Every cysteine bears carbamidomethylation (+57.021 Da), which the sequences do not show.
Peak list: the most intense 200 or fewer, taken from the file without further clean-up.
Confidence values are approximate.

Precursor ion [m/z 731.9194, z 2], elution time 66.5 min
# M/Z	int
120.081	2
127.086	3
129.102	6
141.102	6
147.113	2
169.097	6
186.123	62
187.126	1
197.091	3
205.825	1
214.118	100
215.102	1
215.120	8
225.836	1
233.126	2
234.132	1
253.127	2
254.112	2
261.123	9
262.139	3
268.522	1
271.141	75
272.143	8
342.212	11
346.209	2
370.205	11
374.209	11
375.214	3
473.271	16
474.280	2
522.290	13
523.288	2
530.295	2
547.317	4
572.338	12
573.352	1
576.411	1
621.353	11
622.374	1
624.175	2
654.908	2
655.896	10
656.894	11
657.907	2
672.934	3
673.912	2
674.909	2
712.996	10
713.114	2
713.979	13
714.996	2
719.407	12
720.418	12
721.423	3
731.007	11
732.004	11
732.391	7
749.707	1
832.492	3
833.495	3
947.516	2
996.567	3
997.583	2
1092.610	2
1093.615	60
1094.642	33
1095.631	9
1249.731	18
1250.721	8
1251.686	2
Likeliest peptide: NVGVPYIVVFLN[Deamidated]K, 0.99
Modifications: deamidation on N12
Chemical formula: C71H111N15O18
Calculated monoisotopic mass: 1461.8232 Da
Precursor mass error: +0.7 ppm
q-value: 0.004
Protein: Elongation factor Tu (tuf, P33166)
Location: 126-138
Observed mass: 1461.824 Da
Marked peaks: [(214.118, "b2"), (271.141, "b3"), (186.123, "a2"), (1093.615, "y9"), (1249.731, "y11"), (473.271, "internal VPYI"), (522.290, "y4"), (719.407, "internal PYIVVF"), (342.212, "a4"), (374.209, "internal PYI"), (370.205, "b4"), (621.353, "y5"), (261.123, "internal PY"), (272.143, "b3 M+1"), (215.120, "b2 M+1"), (129.102, "y1-H2O"), (547.317, "y9++"), (197.091, "b2-NH3"), (996.567, "y8"), (375.214, "internal PYI M+1"), (262.139, "y2"), (346.209, "internal VVF"), (233.126, "internal PY-CO"), (254.112, "b3-NH3"), (120.081, "Imm-F"), (253.127, "b3-H2O"), (147.113, "y1"), (187.126, "a2 M+1")]

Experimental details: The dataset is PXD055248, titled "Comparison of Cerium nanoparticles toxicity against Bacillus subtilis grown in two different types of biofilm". The specimen is from Bacillus subtilis. Sample conditions: strain: NCIB3610. Digested with trypsin. The instrument was Q Exactive.